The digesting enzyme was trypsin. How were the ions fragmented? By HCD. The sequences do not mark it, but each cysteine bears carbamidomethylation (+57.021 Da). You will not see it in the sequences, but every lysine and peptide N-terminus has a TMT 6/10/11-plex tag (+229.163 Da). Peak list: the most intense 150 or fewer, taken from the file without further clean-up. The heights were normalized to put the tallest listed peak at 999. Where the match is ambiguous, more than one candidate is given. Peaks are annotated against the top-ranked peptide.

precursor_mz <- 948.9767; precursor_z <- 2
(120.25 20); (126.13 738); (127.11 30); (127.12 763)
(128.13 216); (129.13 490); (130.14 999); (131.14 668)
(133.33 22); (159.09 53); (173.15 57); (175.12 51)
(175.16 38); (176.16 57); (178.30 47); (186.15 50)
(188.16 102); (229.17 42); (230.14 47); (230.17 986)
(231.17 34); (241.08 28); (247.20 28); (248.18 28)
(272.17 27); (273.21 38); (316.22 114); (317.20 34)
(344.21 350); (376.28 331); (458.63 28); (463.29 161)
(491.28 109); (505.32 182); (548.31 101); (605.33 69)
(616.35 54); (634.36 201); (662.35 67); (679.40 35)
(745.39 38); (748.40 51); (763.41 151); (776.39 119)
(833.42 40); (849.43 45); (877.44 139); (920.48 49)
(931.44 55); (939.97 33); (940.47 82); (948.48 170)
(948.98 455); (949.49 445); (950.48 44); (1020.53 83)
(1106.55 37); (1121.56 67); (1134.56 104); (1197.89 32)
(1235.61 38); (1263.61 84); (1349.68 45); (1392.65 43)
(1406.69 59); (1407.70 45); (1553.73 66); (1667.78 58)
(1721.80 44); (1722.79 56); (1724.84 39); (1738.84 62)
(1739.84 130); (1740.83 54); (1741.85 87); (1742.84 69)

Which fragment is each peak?
130.14 tag reporter | 230.17 intact tag | 127.12 tag reporter | 126.13 tag reporter | 131.14 tag reporter | 129.13 tag reporter | 948.98 prec++ | 949.49 prec++ 13C | 344.21 b_1 | 376.28 y_1 | 128.13 tag reporter | 634.36 y_3 | 505.32 y_2 | 463.29 a_2 | 763.41 y_4 | 877.44 b_7 | 776.39 b_6 | 316.22 a_1 | 491.28 b_2 | 1134.56 b_9 | 548.31 b_3 | 1263.61 b_10 | 1020.53 y_6 | 940.47 prec-NH3++ | 605.33 b_4 | 662.35 b_5 | 1121.56 y_7 | 1553.73 y_12 | 1406.69 y_11 | 931.44 b_8-NH3 | 616.35 y_3-H2O | 159.09 W immonium | 1407.70 y_11 13C | 1349.68 y_10 | 1392.65 b_11 | 745.39 y_4-H2O | 1235.61 y_8 | 231.17 intact tag 13C | 939.97 prec-H2O++

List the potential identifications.
NFGGGNTAWEEEK (confidence 99%)